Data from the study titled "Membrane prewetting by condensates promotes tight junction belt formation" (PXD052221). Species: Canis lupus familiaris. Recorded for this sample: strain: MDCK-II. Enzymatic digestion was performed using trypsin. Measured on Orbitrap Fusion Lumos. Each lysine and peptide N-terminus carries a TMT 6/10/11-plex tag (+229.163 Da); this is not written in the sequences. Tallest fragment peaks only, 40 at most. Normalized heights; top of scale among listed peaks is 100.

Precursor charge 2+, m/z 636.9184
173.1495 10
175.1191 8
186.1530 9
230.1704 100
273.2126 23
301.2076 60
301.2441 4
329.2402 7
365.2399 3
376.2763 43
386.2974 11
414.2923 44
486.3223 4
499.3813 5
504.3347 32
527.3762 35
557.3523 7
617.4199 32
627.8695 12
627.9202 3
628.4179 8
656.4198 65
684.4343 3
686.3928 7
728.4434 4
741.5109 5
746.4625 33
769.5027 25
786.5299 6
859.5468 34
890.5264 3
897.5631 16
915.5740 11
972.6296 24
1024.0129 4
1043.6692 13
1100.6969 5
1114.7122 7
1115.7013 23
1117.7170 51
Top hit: ALLELQK (confident)
Modifications: only the fixed ones
Precursor error: +0.3 ppm
Backbone bonds with an ion: 6 of 6
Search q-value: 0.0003
Labelled peaks: 376.2763 [y1 +K], 504.3347 [y2 +Q], 617.4199 [y3 +L], 746.4625 [y4 +E], 859.5468 [y5 +L], 972.6296 [y6 +L], 301.2076 [b1 +A], 414.2923 [b2 +L], 527.3762 [b3 +L], 656.4198 [b4 +E], 769.5027 [b5 +L], 897.5631 [b6 +Q], 486.3223 [y2-H2O], 273.2126 [a1], 386.2974 [a2], 499.3813 [a3], 741.5109 [a5], 627.9202 [prec-H2O 2+], 230.1704 [cleaved tag]